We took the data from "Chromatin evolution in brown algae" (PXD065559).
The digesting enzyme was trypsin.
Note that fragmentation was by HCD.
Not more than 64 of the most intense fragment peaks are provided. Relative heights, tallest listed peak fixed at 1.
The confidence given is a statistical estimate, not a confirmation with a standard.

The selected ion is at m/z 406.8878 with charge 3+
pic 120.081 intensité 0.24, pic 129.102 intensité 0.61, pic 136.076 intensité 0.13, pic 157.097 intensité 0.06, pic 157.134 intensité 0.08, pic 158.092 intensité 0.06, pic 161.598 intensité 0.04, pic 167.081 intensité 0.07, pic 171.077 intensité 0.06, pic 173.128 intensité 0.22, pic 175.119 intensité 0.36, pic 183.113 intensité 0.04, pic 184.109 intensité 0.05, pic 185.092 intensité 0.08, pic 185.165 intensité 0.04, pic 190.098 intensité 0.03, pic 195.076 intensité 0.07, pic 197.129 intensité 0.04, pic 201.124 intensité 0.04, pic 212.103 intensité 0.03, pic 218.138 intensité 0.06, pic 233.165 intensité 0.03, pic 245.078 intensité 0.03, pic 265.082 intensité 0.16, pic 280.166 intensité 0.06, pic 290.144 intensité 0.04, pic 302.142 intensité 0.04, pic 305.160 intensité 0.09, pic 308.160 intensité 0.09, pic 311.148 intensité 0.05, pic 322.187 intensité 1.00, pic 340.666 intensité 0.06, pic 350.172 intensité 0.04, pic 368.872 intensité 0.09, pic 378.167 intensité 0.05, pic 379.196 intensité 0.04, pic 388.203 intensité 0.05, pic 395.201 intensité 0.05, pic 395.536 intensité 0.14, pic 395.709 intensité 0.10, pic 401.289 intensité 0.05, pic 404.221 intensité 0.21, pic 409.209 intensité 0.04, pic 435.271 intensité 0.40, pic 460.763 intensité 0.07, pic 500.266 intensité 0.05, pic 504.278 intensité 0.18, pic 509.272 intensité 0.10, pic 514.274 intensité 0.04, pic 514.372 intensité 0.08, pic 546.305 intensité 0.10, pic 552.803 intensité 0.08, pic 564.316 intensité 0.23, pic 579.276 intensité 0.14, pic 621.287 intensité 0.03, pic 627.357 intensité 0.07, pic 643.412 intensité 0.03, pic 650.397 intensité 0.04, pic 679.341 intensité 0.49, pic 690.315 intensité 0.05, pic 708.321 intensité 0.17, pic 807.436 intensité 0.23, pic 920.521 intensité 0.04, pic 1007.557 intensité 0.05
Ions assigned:
175.119 → y1 +R
322.187 → y2 +F
161.598 → y2++
435.271 → y3 +L
218.138 → y3++
564.316 → y4 +E
679.341 → y5 +D
807.436 → y6 +K
404.221 → y6++
920.521 → y7 +L
460.763 → y7++
1007.557 → y8 +S
504.278 → y8++
552.803 → y9++ +P
368.872 → y9+++
212.103 → b2 +NP
158.092 → y1-NH3
305.160 → y2-NH3
546.305 → y4-H2O
395.709 → y6-NH3++
195.076 → b2-NH3
184.109 → a2
157.097 → PS-CO internal
167.081 → PS-H2O internal
173.128 → SL-CO internal
183.113 → SL-H2O internal
185.092 → PS internal
201.124 → SL internal
245.078 → DE internal
120.081 → F immonium
Call: NPSLKDELFR (99%)
Formula: C54H87N15O17
Monoisotopic mass: 1217.6404 Da
Share of listed intensity explained: 64%
Cleavages seen: 9 of 9
Residues whose order the peaks leave open: none